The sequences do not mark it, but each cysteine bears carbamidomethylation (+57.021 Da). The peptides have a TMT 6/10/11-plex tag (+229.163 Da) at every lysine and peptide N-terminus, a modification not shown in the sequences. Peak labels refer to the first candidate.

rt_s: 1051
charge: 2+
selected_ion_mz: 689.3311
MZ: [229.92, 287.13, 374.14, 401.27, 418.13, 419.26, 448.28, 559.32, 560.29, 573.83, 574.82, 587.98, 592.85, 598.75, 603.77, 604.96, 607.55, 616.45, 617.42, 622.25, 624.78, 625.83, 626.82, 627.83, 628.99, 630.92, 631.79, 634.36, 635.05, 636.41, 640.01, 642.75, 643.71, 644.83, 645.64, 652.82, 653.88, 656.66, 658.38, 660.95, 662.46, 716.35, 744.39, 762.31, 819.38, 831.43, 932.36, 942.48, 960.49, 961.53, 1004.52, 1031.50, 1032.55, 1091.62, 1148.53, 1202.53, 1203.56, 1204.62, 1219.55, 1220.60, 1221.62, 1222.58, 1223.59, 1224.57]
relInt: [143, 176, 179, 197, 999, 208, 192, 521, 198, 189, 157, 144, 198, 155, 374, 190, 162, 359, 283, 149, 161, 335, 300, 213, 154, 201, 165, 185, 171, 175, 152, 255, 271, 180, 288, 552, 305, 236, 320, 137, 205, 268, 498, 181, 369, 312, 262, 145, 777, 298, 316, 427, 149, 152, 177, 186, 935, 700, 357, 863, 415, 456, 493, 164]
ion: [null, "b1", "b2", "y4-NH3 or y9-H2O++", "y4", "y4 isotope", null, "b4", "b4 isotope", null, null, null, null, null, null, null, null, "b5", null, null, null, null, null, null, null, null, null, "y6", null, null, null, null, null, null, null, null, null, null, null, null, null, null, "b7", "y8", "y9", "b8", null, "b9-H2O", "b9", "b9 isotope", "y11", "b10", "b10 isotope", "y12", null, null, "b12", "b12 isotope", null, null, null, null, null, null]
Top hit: GSGQGGASEAGDR (near certain)
Mods: only the fixed ones; Molecular formula: C50[13C]4H89N18[15N]O23; Monoisotopic mass: 1376.6483 Da; Bond coverage: 9 of 12; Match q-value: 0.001; Protein: Vesicle-fusing ATPase (PECAL_6P10320, A0A8J2X3U0); Measured neutral mass: 1376.648 Da

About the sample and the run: The sample derives from Pelagomonas calceolata. Sample details: strain: CCMP1756; material: cells; medium: Aquil synthetic seawater; mixed conditions: iron replete, deplete and resupply at high and low light, day and night, plus pooled reference; fraction: 10. enzyme=trypsin. Instrument used: LTQ Orbitrap Velos. Fragmentation used: CID. MS2 resolution: low (0.5 m/z tolerance).